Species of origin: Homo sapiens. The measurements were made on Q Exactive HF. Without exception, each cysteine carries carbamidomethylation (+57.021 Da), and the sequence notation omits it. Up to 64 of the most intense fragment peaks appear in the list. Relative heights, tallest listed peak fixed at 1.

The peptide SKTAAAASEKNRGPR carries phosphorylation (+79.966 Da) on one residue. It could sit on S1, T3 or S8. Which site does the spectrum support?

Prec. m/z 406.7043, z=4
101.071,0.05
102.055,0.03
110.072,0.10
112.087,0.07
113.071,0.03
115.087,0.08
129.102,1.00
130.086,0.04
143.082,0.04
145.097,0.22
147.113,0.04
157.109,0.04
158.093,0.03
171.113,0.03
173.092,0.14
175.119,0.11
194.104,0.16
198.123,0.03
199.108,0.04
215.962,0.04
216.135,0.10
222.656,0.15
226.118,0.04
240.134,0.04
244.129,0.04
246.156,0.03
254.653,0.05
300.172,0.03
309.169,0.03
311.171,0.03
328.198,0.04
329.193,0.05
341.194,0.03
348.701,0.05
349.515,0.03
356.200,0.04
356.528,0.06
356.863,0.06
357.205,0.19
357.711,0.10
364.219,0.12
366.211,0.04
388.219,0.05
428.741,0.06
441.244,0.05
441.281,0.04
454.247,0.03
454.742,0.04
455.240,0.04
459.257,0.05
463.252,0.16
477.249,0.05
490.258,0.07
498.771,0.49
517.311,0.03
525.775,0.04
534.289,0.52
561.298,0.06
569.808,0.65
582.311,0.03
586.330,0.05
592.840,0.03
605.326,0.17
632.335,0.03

Take b4 at 388.219 and b5 at 459.257: this evidence fits S8 and not T3. Putting the modification on S8 matches b2 at 216.135, b4 at 388.219 and b5 at 459.257; putting it on S1 does not. Site: S8. Peptide: SKTAAAAS[Phospho]EKNRGPR.

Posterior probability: 99%
Marked peaks: 569.808: y11-H3PO4(2+), 534.289: y10-H3PO4(2+), 498.771: y9-H3PO4(2+), 145.097: internal TA-CO, 605.326: y12-H3PO4(2+), 463.252: y8-H3PO4(2+), 173.092: internal TA, 364.219: y6(2+), 175.119: y1, 216.135: b2, 115.087: internal AA-CO, 112.087: immonium R-NH3, 428.741: y7(2+), 441.244: b5-H2O, 388.219: b4, 459.257: b5, 329.193: y3, 226.118: internal TAA-H2O, 244.129: internal TAA, 199.108: b2-NH3, 157.109: y1-H2O, 143.082: internal AA, 300.172: y5(2+), 102.055: immonium E, 582.311: y5-NH3, 198.123: b2-H2O, 158.093: y1-NH3